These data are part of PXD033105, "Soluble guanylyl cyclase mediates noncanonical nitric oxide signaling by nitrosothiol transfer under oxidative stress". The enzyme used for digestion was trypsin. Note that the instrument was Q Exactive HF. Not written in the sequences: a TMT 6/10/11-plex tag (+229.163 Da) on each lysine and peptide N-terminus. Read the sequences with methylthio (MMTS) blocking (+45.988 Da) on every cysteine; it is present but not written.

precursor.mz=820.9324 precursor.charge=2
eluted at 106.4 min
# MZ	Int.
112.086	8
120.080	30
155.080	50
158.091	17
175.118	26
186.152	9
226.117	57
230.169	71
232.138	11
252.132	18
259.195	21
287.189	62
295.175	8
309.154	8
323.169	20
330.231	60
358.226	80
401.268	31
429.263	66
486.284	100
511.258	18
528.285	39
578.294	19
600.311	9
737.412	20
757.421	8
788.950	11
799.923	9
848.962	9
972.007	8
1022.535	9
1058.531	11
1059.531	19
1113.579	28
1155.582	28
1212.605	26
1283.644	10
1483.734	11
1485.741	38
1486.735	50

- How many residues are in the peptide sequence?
  The peptide is 17 residues long.

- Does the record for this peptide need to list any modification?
  Modifications to report: none.

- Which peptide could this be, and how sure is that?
  GAAGPPGATGFPGAAGR
Posterior probability: 99%

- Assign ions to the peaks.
  y1 175.118
y2 232.138
y6 528.285
y12 1058.531
y13 1155.582
y13 2+ 578.294
y14 1212.605
y15 1283.644
b1 287.189
b2 358.226
b3 429.263
b4 486.284
b7 737.412
b11 1113.579
y1-NH3 158.091
y6-NH3 511.258
a1 259.195
a2 330.231
a3 401.268
internal GP 155.080
internal AGP 226.117
internal GPP 252.132
internal GPPG 309.154
internal AGPP 323.169
imm R-NH3 112.086
imm F 120.080
tag ion 230.169

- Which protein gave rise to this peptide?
  Collagen alpha-1(I) chain (Col1a1, P11087, Mus musculus), residues 855 to 871; it is shared, with other genes numbering 1.